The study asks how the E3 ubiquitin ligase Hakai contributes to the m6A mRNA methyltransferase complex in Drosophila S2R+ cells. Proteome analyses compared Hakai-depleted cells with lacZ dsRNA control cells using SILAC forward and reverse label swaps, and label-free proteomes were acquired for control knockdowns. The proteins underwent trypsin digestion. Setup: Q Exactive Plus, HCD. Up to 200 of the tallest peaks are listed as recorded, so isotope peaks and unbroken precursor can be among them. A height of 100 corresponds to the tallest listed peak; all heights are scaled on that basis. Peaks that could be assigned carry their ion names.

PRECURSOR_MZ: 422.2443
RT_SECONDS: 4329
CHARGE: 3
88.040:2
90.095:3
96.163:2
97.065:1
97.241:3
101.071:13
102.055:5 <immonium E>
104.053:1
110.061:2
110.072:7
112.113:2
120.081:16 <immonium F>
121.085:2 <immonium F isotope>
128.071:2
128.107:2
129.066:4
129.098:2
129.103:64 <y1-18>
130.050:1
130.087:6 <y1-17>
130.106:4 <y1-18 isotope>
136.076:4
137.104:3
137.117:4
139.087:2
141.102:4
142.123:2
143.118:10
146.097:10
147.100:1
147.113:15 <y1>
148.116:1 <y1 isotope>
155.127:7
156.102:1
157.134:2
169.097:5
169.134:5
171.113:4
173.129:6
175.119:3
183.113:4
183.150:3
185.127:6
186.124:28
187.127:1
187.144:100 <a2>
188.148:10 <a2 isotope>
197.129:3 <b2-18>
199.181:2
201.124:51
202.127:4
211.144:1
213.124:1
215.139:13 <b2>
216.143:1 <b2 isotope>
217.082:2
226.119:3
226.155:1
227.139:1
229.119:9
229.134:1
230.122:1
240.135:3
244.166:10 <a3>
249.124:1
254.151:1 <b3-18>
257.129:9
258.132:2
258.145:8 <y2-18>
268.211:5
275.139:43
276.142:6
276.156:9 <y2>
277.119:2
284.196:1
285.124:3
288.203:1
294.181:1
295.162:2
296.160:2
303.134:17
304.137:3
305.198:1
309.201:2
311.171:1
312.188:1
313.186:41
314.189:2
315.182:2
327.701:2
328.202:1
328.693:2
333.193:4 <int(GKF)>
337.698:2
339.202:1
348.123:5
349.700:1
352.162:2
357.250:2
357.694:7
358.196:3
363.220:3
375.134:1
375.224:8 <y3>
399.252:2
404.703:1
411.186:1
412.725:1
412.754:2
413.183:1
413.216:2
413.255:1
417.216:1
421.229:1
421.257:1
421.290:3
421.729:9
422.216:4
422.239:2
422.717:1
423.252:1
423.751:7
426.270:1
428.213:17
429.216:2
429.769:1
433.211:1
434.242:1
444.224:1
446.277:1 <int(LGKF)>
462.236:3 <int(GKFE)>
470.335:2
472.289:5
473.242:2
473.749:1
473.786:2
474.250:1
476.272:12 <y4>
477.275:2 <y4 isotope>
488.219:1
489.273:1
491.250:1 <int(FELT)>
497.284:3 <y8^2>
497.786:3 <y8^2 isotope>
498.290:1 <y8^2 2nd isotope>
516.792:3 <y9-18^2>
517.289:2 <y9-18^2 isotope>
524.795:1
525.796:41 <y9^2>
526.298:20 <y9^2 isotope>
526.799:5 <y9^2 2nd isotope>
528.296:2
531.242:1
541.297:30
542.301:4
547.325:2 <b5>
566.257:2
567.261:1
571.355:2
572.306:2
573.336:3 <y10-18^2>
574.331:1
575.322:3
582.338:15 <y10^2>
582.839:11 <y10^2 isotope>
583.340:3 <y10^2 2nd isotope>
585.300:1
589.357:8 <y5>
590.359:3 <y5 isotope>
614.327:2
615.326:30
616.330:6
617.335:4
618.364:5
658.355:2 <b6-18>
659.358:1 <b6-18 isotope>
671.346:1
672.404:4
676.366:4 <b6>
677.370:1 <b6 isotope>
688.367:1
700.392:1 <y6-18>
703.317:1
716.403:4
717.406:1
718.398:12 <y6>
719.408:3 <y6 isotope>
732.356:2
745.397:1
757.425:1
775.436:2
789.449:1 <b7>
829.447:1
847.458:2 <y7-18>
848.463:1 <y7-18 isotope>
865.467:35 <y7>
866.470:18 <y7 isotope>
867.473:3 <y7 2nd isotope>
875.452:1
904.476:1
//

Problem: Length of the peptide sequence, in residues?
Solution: Residue count: 11.

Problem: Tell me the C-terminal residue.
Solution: Lysine (K).

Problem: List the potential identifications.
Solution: {"TLGKFELTVEK": "99%"}

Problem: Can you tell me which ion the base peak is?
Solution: You are looking at a2 at m/z 187.144, which corresponds to the first 2 residues (TL), charge 1+, minus CO.